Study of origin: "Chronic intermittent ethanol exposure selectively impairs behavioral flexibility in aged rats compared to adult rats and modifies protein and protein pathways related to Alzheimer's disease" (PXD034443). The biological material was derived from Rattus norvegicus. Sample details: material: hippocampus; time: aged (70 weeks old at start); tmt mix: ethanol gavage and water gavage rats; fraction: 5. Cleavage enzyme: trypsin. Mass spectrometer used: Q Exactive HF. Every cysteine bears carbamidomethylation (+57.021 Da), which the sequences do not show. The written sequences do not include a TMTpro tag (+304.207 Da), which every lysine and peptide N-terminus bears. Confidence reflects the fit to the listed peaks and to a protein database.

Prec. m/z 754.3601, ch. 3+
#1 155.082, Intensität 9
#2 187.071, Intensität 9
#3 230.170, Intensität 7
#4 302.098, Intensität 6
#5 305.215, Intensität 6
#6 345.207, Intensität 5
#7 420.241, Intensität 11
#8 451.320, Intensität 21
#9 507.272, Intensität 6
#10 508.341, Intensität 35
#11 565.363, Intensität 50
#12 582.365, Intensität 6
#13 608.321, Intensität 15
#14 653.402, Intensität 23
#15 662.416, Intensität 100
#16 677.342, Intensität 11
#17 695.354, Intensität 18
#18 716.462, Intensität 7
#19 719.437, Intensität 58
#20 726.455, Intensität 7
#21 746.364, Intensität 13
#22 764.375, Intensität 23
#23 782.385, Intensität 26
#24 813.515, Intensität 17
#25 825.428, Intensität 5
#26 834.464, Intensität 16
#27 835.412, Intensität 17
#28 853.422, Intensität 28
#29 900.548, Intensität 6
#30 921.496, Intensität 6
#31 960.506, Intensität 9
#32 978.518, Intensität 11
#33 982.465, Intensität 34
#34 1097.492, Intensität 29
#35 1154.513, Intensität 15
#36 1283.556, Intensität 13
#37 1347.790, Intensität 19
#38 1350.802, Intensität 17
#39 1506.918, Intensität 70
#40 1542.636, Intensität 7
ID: DSTSSAEDGEGSDGPGGK
How sure: 99%
Runners-up: none found
PTMs: only the fixed ones
Calculated monoisotopic mass: 2260.0588 Da
Share of listed intensity explained: 75%
Cleavages seen: 17 of 17
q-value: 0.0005
Fragment matches:
- 662.416: y4
- 719.437: y5
- 565.363: y3
- 508.341: y2
- 982.465: b7
- 1097.492: b8
- 853.422: b6
- 782.385: b5
- 764.375: b5-H2O
- 451.320: y1
- 695.354: b4
- 835.412: b6-H2O
- 834.464: y6
- 608.321: b3
- 1154.513: b9
- 1283.556: b10
- 978.518: y8
- 677.342: b4-H2O
- 420.241: b1
- 155.082: internal GP
- 187.071: internal GE
- 960.506: y8-H2O
- 1542.636: b13
- 921.496: y7
- 305.215: cleaved tag
- 302.098: internal EDG
- 507.272: b2
- 825.428: a6